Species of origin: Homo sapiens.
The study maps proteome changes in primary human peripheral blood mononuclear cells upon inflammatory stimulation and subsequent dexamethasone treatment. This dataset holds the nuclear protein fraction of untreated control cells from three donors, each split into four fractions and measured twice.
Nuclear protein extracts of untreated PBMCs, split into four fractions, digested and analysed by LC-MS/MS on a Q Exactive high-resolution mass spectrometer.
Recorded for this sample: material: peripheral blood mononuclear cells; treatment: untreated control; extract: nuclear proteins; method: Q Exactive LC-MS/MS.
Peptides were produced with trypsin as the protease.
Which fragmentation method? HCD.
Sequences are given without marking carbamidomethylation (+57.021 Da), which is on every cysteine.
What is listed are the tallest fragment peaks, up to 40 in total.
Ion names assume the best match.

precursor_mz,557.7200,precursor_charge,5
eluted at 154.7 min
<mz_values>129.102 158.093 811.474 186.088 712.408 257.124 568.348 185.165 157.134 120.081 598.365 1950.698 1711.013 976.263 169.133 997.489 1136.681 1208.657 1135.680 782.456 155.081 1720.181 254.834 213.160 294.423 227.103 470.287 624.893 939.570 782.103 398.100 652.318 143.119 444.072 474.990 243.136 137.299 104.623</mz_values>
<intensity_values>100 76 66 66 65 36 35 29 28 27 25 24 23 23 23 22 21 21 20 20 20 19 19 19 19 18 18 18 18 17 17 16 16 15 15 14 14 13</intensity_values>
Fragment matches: 598.37 = y5 | 712.41 = y6 | 811.47 = y7 | 939.57 = y8 | 470.29 = y8 2+ | 1135.68 = y10 | 568.35 = y10 2+ | 624.89 = y11 2+ | 782.10 = y21 3+ | 186.09 = b2 | 257.12 = b3 | 158.09 = a2 | 227.10 = internal PE | 1136.68 = y10 isotope
Peptide: NAAALSQ[+0.9840]ALRLEAPELPVKVNPTKPR
Confidence: 80%
Runners-up: NAAALSQALRLEAPELPVKVNPTKPR isolated at M+1 (prob. 10%)
Deamidation and a 13C precursor both add about 1 Da.
Species: Homo sapiens